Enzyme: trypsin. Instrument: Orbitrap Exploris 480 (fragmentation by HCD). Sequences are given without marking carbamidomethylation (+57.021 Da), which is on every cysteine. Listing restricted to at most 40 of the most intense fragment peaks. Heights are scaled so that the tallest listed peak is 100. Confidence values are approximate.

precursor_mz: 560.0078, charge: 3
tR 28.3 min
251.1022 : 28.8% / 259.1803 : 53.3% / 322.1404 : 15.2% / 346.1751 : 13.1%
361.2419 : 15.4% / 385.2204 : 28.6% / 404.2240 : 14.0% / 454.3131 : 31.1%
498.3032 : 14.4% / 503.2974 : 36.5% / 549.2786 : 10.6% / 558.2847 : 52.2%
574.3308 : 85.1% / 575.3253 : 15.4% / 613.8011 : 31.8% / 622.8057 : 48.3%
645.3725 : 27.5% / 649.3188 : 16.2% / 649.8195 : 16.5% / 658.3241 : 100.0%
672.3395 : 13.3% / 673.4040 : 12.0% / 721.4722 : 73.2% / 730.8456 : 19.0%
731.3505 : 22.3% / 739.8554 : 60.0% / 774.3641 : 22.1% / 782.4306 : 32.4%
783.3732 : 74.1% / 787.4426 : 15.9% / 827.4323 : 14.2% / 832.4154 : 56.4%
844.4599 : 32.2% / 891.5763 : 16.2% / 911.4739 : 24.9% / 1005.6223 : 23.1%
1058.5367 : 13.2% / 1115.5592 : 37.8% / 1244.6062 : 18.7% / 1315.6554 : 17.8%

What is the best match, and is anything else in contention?
- RLLAPLGLGNVAVQTR (confidence 99%)

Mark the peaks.
y3 +QTR = 404.2240, y4 +V = 503.2974, y5 +A = 574.3308, y6 +V = 673.4040, y7 +N = 787.4426, y8 +G = 844.4599, b4 = 454.3131, b7 +PLG = 721.4722, b7^2 = 361.2419, b9 +LG = 891.5763, b10 +N = 1005.6223, y7-H2O^2 = 385.2204, y8-NH3 = 827.4323
Likely also present: LSYAEGFEHFLHTK [z=3] - y4 = 498.3032, y5 = 645.3725, y6 = 782.4306, y7 = 911.4739, y8 = 1058.5367, y9 = 1115.5592, y10 = 1244.6062